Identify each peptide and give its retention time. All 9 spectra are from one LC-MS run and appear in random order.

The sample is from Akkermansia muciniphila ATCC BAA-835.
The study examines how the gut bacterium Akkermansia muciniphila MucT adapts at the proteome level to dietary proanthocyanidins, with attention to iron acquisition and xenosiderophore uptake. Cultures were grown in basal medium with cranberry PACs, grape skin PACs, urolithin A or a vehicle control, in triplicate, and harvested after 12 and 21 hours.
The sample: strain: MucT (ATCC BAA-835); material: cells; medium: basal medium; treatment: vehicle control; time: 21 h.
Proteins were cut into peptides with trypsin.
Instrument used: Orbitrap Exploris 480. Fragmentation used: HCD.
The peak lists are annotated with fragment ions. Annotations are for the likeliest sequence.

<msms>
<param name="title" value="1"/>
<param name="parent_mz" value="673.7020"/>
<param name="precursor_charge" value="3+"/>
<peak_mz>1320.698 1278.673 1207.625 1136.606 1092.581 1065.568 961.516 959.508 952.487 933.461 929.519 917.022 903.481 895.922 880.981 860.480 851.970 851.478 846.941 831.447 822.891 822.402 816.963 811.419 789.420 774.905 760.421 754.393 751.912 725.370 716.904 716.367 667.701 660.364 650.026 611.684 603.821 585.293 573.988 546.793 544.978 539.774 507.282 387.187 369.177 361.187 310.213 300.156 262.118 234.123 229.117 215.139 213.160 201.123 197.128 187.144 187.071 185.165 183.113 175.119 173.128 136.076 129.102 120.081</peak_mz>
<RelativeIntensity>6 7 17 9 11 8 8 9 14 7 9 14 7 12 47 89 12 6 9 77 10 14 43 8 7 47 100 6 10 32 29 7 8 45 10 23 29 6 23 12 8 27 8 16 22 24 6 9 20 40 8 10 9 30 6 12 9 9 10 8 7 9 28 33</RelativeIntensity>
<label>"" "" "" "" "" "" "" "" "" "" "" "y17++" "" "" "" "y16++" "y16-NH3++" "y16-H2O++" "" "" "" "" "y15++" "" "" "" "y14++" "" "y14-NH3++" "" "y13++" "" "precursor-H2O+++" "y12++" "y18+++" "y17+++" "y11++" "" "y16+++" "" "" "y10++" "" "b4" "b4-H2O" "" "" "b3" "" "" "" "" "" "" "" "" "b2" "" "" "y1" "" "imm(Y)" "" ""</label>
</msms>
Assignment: ADISLSLLKGGNLGREGYR [very likely]
Another precursor seems to contribute: NFVLVELDYPRGKEQSK [z=3] - b2 262.12, b3 361.19, y8 929.52, y9 1092.58, y11 1320.70
Elution time: 29.2 minutes

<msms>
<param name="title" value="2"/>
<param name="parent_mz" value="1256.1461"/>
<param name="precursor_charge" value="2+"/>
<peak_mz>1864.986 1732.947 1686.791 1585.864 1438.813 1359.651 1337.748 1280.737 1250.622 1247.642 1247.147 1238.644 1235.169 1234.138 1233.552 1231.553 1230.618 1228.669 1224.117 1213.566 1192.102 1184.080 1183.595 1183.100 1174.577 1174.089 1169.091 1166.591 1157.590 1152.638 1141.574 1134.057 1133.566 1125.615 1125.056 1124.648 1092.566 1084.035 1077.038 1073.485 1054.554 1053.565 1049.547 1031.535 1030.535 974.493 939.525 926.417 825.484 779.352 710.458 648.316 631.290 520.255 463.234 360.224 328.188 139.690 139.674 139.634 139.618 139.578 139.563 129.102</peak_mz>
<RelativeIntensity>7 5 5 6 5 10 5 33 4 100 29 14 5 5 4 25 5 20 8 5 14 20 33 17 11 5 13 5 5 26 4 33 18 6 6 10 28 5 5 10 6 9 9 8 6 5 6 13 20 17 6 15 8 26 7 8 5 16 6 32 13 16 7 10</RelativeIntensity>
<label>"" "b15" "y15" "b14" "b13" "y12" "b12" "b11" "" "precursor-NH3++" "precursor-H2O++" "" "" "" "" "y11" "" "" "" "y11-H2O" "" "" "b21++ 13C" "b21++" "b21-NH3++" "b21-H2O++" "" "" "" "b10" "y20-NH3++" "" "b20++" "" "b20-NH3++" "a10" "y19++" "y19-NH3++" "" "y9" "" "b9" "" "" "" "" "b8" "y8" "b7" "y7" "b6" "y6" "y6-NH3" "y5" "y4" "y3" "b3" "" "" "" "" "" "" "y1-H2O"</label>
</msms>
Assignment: VLDILRDNNVKGTFFMQGCNVK [near certain]
Elution time: 34.9 minutes

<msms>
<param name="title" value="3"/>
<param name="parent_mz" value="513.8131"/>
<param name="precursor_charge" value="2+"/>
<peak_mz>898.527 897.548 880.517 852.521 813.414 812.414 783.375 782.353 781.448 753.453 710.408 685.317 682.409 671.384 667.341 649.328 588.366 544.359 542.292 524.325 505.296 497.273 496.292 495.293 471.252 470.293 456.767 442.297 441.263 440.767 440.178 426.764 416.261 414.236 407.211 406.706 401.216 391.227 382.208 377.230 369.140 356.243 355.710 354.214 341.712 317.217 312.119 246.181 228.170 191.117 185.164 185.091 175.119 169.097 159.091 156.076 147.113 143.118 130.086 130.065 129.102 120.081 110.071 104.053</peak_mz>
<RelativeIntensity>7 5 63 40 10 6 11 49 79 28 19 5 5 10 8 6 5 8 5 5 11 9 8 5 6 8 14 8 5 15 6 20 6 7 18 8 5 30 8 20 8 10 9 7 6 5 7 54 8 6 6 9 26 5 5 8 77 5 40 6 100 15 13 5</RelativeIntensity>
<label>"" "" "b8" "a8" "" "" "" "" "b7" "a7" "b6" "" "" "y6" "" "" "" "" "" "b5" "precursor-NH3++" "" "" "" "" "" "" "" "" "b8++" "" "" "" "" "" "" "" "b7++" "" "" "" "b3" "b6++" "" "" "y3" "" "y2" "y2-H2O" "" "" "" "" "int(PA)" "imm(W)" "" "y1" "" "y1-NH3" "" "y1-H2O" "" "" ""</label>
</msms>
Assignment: AKRPAWAVK [near certain]
Elution time: 10.6 minutes

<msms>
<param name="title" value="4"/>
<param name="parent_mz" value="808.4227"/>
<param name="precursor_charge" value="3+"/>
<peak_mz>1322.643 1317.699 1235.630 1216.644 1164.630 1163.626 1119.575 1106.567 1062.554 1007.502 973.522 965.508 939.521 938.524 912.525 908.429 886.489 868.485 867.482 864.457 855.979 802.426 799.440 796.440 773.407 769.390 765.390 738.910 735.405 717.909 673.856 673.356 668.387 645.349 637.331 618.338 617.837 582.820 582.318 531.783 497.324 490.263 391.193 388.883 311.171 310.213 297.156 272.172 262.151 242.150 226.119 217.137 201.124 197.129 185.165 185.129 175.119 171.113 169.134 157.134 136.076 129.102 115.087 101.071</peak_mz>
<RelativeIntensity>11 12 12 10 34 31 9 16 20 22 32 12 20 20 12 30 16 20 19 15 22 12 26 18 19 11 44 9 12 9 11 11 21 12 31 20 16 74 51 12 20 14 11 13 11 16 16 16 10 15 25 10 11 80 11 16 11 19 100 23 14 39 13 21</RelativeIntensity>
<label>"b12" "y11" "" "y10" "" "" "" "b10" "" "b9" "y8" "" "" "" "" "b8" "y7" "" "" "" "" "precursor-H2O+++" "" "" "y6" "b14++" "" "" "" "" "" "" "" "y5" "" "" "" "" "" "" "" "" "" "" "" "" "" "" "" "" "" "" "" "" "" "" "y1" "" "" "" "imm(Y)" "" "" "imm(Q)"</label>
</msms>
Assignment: RFPGYATDVVTDKSIQWLGNR [near certain]
Another precursor seems to contribute: VAAPTIKNGRPTDIYILSSNGPTVQFVESR [z=4] - b2 171.11, b3 242.15, y2 262.15, y3 391.19, y4 490.26, y5 637.33, y6 765.39, y7 864.46, y8 965.51, y9 1062.55, y10 1119.58
Elution time: 32.5 minutes

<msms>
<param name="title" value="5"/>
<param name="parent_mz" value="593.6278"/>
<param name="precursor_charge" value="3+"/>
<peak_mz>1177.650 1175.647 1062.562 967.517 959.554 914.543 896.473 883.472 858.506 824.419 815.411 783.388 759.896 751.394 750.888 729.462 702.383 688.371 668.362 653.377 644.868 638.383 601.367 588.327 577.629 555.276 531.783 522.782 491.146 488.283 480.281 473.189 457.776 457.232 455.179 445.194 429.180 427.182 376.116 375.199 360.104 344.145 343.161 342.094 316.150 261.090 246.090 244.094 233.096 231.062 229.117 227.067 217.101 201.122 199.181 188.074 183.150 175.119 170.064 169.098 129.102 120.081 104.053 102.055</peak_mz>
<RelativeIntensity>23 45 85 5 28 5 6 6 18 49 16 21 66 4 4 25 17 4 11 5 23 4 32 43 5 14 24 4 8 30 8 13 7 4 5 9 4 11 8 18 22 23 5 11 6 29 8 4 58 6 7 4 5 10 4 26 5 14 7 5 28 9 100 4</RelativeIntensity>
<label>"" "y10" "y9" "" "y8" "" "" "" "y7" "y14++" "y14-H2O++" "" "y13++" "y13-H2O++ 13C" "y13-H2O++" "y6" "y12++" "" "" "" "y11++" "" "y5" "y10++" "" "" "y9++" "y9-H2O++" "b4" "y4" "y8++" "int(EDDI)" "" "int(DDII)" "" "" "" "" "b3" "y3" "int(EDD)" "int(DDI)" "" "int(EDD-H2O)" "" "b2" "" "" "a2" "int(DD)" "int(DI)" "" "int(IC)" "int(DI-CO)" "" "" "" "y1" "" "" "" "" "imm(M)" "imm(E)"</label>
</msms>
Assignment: MEDDIICTEKIIAER [near certain]
Another precursor seems to contribute: MNEVKPIALDLSSYAK [z=3] - b2 246.09, y5 555.28, y6 668.36, y7 783.39, b8 883.47, y8 896.47, y9 967.52, y11 1177.65
Elution time: 31.2 minutes

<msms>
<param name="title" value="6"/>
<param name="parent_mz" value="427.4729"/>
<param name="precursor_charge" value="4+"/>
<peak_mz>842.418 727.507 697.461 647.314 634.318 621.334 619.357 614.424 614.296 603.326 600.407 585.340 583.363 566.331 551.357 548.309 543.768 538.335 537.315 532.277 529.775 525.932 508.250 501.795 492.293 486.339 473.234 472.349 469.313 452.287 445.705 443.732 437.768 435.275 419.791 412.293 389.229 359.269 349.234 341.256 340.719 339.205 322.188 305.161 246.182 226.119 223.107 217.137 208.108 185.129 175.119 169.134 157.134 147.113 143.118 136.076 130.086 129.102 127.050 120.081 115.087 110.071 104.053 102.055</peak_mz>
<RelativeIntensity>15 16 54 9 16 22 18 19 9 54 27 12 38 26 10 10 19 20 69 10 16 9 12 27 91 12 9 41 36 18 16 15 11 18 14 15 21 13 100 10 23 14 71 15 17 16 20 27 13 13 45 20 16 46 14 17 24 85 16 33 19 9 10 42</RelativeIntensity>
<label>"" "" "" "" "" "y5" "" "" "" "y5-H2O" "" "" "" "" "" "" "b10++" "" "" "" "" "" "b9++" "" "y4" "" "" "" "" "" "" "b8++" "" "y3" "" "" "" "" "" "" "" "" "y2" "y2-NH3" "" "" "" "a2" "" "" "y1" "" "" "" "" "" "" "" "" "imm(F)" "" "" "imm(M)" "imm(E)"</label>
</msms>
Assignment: LMNRGKADEAEGLFR [near certain]
Another precursor seems to contribute: KVIAGNPQLLVK [z=3] - y1 147.11, y2 246.18, b3 341.26, b4 412.29, b5 469.31, y4 472.35, y5 600.41, y6 697.46
Elution time: 20.2 minutes

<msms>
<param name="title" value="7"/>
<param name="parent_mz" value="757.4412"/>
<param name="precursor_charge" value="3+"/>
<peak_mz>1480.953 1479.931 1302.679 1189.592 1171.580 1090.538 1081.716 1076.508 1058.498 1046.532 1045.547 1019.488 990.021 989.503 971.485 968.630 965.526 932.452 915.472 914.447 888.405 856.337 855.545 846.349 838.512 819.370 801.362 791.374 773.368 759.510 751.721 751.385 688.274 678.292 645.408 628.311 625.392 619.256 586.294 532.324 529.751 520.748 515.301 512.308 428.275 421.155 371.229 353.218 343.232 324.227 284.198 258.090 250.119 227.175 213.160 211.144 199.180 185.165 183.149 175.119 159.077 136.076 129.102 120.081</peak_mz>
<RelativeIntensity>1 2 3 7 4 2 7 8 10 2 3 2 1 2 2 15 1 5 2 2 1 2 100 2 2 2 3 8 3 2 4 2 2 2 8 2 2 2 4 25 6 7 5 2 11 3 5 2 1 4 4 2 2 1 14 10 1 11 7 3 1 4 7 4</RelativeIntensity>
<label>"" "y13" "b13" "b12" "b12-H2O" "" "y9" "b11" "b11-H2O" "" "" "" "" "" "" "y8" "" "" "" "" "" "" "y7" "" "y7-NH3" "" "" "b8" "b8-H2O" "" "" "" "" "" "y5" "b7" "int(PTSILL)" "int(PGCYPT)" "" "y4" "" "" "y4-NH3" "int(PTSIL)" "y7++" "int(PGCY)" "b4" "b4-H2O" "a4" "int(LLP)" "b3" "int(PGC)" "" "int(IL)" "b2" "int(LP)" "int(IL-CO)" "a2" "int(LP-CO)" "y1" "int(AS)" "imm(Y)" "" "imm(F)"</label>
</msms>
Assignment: IVASPGCYPTSILLPLIPLFR [near certain]
Elution time: 56.6 minutes

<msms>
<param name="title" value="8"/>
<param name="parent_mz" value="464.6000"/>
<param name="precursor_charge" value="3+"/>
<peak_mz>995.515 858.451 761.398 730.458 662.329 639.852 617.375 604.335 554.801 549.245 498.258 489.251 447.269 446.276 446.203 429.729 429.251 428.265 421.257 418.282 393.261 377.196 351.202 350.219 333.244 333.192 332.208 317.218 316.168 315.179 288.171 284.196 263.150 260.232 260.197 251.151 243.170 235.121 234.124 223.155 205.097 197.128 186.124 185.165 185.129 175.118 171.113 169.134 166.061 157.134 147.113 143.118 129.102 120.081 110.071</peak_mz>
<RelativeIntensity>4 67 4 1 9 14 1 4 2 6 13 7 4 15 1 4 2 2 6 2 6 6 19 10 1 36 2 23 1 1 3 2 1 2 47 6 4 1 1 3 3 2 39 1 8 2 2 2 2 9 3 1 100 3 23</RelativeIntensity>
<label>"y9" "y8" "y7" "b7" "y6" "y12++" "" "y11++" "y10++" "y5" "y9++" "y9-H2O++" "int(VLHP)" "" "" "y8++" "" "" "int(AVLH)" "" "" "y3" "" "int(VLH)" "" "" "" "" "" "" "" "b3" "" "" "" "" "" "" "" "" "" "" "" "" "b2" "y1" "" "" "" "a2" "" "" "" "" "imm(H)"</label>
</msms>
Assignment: IAVLHPVLGDMAR [near certain]
Elution time: 27.9 minutes

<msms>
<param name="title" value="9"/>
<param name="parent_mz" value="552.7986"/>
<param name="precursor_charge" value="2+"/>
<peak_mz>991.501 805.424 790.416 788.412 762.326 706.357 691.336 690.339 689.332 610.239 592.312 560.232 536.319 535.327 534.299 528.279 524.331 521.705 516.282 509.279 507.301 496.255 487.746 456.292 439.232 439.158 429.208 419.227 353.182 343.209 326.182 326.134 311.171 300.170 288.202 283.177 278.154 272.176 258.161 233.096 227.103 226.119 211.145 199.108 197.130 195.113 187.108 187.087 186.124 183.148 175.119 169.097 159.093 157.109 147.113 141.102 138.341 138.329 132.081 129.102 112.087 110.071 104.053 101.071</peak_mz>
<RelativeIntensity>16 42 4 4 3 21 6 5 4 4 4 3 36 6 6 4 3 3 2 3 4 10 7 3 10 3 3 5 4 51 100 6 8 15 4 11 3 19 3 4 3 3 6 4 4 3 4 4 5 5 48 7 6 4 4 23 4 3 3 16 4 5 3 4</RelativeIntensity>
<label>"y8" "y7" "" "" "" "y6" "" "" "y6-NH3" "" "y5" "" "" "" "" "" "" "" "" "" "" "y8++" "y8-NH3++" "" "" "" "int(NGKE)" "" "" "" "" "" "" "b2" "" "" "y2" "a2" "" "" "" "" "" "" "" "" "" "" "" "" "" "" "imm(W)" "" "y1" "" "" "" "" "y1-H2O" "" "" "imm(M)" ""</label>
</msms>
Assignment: IWVNGKEMK [near certain]
Elution time: 14.2 minutes